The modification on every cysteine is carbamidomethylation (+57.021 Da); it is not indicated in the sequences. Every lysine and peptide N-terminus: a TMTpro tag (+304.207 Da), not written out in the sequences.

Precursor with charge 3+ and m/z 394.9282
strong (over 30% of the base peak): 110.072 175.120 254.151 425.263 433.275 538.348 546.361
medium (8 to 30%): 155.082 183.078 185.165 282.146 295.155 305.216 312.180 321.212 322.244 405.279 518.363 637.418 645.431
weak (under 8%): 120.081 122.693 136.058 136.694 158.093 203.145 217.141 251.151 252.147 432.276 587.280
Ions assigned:
- Imm-H, 110.072
- y1-17, 158.093
- y1, 175.120
- internal-LH, 251.151
- y2-17, 295.155
- tag ion, 305.216
- y2, 312.180
- a1, 405.279
- y3, 425.263
- b1, 433.275
- a2, 518.363
- y4, 538.348
- b2, 546.361
- y5, 637.418
- b3, 645.431
Candidate peptides:
1. QLVLLHR, 0.99
Calculated mass: 1181.7569 Da; Mass error: +4.9 ppm; Explained intensity: 65%; Protein match: Patatin-like phospholipase domain-containing protein 6 (Pnpla6, Q3TRM4); Position in protein: 883-889

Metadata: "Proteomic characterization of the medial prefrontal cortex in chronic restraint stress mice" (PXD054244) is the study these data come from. The sample is from Mus musculus. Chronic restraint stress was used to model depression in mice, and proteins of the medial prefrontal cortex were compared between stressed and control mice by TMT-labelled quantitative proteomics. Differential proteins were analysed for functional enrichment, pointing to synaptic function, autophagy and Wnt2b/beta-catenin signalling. Conditions of this sample: material: medial prefrontal cortex. The enzyme used for digestion was trypsin. Acquisition was done on Orbitrap Fusion Lumos.